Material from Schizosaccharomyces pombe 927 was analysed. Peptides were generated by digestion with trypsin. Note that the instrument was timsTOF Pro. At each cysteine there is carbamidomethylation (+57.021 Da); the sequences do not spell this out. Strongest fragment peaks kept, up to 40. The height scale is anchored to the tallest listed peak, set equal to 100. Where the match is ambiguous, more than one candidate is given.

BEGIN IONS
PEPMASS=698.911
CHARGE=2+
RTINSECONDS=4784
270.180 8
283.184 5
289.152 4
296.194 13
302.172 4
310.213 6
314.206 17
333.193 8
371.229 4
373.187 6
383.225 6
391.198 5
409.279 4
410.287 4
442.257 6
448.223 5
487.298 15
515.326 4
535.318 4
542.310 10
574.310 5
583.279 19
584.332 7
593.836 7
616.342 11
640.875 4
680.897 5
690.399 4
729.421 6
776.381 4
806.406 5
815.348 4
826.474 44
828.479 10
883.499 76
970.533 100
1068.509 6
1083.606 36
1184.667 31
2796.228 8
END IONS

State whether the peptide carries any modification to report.
No modification to report.

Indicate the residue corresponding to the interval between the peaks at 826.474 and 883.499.
That is a gap of 57.025, so it matches glycine (G) (residue mass 57.021).

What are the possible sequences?
VLTISGPLENVVR (99%)

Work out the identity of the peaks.
296.19 [b3-H2O], 302.17 [int TIS], 314.21 [b3], 409.28 [b4-H2O], 442.26 [y8(2+)], 487.30 [y4], 542.31 [y10(2+)], 584.33 [y11-NH3(2+)], 616.34 [y5], 640.88 [y12-NH3(2+)], 690.40 [p-NH3(2+)], 729.42 [y6], 826.47 [y7], 883.50 [y8], 970.53 [y9], 1083.61 [y10], 1184.67 [y11]

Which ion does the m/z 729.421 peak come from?
m/z 729.421 represents y6, namely the last 6 residues (LENVVR), charge 1+.

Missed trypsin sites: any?
The peptide contains none.